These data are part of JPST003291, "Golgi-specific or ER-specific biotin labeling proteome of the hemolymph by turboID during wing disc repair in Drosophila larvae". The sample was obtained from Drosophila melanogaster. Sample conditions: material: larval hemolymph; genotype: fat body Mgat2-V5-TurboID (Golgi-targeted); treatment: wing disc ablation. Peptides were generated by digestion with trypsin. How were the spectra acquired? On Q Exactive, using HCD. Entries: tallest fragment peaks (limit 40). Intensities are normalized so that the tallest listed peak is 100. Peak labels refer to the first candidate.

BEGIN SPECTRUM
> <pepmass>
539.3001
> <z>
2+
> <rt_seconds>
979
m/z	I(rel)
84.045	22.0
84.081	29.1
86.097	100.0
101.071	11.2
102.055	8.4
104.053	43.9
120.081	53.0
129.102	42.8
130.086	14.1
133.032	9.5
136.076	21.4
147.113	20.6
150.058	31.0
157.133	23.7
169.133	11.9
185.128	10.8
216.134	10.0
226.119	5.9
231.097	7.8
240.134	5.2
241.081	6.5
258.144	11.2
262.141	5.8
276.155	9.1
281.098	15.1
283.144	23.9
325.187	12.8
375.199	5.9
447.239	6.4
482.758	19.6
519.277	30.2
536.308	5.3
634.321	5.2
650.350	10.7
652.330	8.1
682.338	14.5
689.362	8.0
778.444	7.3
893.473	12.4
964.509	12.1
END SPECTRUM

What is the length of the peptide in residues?
Residues: 9.

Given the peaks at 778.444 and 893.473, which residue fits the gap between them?
A difference of 115.029 is observed; it matches aspartate (D), residue mass 115.027.

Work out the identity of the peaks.
y1 at 147.113 | y2 at 276.155 | y4 at 536.308 | y5 at 650.350 | y6 at 778.444 | y7 at 893.473 | y7++ at 447.239 | y8 at 964.509 | y8++ at 482.758 | b2 at 185.128 | b6 at 689.362 | y1-H2O at 129.102 | y1-NH3 at 130.086 | y2-H2O at 258.144 | y4-NH3 at 519.277 | a2 at 157.133 | internal NFL at 375.199 | immonium E-H2O at 84.045 | immonium K-NH3 at 84.081 | immonium L/I at 86.097 | immonium E at 102.055 | immonium F at 120.081

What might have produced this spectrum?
{"IADKNFLEK": "very strong, 99%"}

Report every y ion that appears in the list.
y1, y2, y4, y5, y6, y7 and y8.

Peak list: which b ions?
b2 and b6.